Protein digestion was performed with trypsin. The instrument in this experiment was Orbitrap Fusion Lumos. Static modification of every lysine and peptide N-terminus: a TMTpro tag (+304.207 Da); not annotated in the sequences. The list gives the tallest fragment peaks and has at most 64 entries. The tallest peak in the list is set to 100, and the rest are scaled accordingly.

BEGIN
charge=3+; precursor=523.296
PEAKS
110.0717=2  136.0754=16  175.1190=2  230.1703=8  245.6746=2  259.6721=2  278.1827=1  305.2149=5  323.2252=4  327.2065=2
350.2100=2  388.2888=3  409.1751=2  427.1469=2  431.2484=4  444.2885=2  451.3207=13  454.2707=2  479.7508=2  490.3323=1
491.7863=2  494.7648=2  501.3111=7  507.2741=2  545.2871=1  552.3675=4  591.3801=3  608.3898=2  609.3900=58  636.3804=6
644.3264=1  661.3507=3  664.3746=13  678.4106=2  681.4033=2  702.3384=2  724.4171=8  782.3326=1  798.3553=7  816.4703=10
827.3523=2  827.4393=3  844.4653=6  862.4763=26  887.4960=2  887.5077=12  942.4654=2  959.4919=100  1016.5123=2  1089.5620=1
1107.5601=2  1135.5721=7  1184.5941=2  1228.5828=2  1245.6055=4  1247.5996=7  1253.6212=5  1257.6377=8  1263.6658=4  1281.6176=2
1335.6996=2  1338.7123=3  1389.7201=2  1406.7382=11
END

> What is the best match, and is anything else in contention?
RGYYN(deam)GTK
Match probability: 0.99

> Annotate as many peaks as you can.
| m/z | ion |
|---|---|
| 136.0754 | Y immonium |
| 259.6721 | b2²⁺ |
| 305.2149 | whole tag |
| 451.3207 | y1 |
| 501.3111 | b2-NH3 |
| 552.3675 | y2 |
| 591.3801 | y3-H2O |
| 609.3900 | y3 |
| 664.3746 | b3-NH3 |
| 681.4033 | b3 |
| 724.4171 | y4 |
| 816.4703 | a4 |
| 827.4393 | b4-NH3 |
| 844.4653 | b4 |
| 942.4654 | b5-NH3 |
| 959.4919 | b5 |
| 1016.5123 | b6 |
| 1089.5620 | y7-H2O |
| 1107.5601 | y7 |

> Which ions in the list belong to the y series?
y1, y2, y3, y4 and y7.

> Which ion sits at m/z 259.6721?
Peak at m/z 259.6721, assigned b2²⁺: the first 2 residues (RG), charge 2+.

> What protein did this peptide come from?
Peptidyl-prolyl cis-trans isomerase-like 1 (Ppil1, Q9D0W5), residues 45 to 52.

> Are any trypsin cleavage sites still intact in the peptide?
Yes; the enzyme missed 1, after R1.